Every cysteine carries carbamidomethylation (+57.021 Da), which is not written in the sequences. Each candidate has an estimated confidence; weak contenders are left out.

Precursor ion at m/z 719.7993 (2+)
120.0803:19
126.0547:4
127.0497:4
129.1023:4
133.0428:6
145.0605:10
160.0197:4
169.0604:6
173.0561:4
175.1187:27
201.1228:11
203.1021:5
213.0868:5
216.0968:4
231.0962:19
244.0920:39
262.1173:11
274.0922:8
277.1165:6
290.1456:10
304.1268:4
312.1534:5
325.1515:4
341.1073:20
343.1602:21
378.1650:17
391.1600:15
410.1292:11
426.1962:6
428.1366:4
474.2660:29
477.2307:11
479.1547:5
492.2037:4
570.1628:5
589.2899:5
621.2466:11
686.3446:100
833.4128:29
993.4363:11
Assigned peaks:
175.1187  y1 +R
290.1456  y2 +D
474.2660  y4 +AL
589.2899  y5 +D
686.3446  y6 +P
833.4128  y7 +F
993.4363  y8 +C
169.0604  b2-18
341.1073  b4-18
428.1366  b5-18
127.0497  int GS-18
145.0605  int GS
173.0561  int GD
213.0868  int PD
120.0803  Imm-F
133.0428  Imm-C(cam)
Best match: EGDGSCFPDALDR 99%
Modified residues: only the fixed ones
Elemental formula: C58H87N17O24S
Theoretical neutral mass: 1437.5831 Da
Explained intensity: 55%
Bond coverage: 7 of 12
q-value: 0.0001
Measured neutral mass: 1437.584 Da

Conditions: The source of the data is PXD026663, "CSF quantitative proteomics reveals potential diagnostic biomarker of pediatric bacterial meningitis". The sample analysed here came from Homo sapiens. The sample: material: cerebrospinal fluid. The digesting enzyme was trypsin. The spectra were recorded on Q Exactive. Note that fragments of known charge are reported as if singly charged.